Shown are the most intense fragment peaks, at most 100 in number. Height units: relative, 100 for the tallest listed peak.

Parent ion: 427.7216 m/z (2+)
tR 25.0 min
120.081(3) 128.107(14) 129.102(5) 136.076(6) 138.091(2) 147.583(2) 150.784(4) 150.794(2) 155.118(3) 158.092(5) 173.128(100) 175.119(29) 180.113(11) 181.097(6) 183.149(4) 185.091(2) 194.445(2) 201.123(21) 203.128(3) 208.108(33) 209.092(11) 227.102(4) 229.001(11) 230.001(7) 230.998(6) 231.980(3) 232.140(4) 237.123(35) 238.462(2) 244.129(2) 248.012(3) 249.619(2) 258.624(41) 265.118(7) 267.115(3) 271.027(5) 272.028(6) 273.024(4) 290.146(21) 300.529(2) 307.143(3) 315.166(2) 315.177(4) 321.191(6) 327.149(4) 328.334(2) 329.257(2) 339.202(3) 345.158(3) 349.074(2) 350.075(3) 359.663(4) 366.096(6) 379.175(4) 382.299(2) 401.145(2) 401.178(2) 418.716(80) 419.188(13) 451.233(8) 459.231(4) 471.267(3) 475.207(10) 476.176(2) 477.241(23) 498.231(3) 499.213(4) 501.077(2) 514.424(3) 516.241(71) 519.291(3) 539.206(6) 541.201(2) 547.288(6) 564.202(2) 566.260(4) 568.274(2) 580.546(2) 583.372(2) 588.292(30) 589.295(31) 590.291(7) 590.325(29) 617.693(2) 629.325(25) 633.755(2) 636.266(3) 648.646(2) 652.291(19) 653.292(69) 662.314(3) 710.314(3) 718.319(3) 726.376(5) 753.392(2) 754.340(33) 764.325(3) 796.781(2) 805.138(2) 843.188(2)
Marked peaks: 175.119: y1; 290.146: y2; 419.188: y3; 516.241: y4; 258.624: y4^2; 629.325: y5; 315.166: y5^2; 726.376: y6; 339.202: b3; 158.092: y1-17; 401.178: y3-18; 498.231: y4-18; 499.213: y4-17; 249.619: y4-18^2; 208.108: b2-18; 209.092: b2-17; 321.191: b3-18; 547.288: b5-18; 662.314: b6-18; 418.716: p-18^2
Peptide candidates:
#1 QPLPEDR [0.99]
PTMs: none
Intensity explained: 36%
Backbone bonds with an ion: 6 of 6
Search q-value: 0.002
Measured neutral mass: 853.429 Da
Stretches of unproven order: none

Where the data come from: The sample was prepared from Chlamydomonas reinhardtii. Experimental condition: material: soluble secretome of mating gametes; extract: SDS-PAGE gel slice, tryptic digest. The sample was digested using trypsin. Note that the instrument was Orbitrap Fusion.